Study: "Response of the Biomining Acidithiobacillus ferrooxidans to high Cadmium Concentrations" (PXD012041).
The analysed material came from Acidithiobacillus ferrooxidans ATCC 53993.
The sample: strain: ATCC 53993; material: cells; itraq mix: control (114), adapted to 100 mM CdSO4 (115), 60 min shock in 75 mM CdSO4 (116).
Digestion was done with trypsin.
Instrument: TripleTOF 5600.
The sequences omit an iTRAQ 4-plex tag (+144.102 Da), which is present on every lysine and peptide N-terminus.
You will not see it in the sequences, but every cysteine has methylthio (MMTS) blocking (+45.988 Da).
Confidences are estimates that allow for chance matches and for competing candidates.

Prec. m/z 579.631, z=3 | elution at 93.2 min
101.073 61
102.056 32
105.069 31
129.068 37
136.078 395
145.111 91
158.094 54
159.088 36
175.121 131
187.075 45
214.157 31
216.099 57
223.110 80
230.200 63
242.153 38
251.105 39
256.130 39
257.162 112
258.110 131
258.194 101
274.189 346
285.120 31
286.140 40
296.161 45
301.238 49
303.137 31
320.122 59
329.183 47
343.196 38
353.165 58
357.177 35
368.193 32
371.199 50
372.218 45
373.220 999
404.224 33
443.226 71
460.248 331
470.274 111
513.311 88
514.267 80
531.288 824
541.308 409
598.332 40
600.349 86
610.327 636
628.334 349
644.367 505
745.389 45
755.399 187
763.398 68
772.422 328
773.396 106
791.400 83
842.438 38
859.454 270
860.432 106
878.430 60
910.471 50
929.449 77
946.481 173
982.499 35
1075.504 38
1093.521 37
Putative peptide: LDPASYSSQIAGEVR
Match confidence: firm, 99%
Calculated mass: 1735.8863 Da; Intensity explained: 82%; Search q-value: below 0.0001; Protein's organism: Acidithiobacillus ferrooxidans; Neutral mass: 1735.871 Da; Residues the ladder does not order: G12-E13
Peak identities: 136.078 is imm(Y), 158.094 is y1-NH3, 175.121 is y1, 216.099 is internal SQ, 230.200 is a1, 257.162 is y2-NH3, 258.194 is b1, 274.189 is y2, 286.140 is internal GEV, 357.177 is internal AGEV, 373.220 is b2, 443.226 is y4-NH3, 460.248 is y4, 470.274 is b3, 513.311 is a4, 514.267 is y5-NH3, 531.288 is y5, 541.308 is b4, 610.327 is b5-H2O, 628.334 is b5, 644.367 is y6, 755.399 is y7-NH3, 772.422 is y7, 773.396 is b6-H2O, 791.400 is b6, 842.438 is y8-NH3, 859.454 is y8, 860.432 is b7-H2O, 878.430 is b7, 929.449 is y9-NH3, 946.481 is y9, 1075.504 is b9-H2O, 1093.521 is b9